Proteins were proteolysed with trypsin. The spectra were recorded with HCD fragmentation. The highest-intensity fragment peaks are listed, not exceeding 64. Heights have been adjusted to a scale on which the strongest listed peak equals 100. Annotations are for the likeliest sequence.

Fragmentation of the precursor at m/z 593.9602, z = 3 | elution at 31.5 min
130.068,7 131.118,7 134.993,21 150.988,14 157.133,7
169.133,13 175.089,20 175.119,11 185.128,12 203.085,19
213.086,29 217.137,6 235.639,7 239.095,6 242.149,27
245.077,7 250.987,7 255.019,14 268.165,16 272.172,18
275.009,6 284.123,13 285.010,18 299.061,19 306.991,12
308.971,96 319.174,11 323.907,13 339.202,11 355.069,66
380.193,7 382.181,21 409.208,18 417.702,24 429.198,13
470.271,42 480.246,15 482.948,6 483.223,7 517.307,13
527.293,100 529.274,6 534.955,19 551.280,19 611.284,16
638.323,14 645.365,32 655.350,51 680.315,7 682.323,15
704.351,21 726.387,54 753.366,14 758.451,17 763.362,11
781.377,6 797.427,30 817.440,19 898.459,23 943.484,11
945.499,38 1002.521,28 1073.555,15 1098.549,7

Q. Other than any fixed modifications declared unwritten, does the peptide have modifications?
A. No, none to report.

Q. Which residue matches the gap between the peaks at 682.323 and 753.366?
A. That is a gap of 71.043, so it matches alanine (A) (residue mass 71.037).

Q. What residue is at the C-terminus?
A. R = arginine.

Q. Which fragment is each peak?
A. 527.29 = y5, 726.39 = y7, 655.35 = y6, 470.27 = y4, 797.43 = y8, 242.15 = int(VAA), 175.09 = a2, 203.09 = b2, 551.28 = int(PDPVAA), 272.17 = y2, 409.21 = int(PDPV), 268.17 = int(PVA), 611.28 = b6, 682.32 = b7, 480.25 = int(PDPVA), 753.37 = b8, 638.32 = y6-NH3, 284.12 = int(APD), 319.17 = y6-H2O^2, 339.20 = int(PVAA), 175.12 = y1, 235.64 = y4^2, 1098.55 = y11

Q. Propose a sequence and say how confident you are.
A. {"MAPDPVAAETAAQGPTPR": 0.99}

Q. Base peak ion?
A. The ion y5 accounts for m/z 527.293: the last 5 residues (GPTPR), charge 1+.

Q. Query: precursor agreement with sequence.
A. Against the calculated m/z of 593.9613, the error is -1.9 ppm.

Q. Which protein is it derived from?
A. Acyl-CoA (8-3)-desaturase (FADS1, O60427), residues 1 to 18.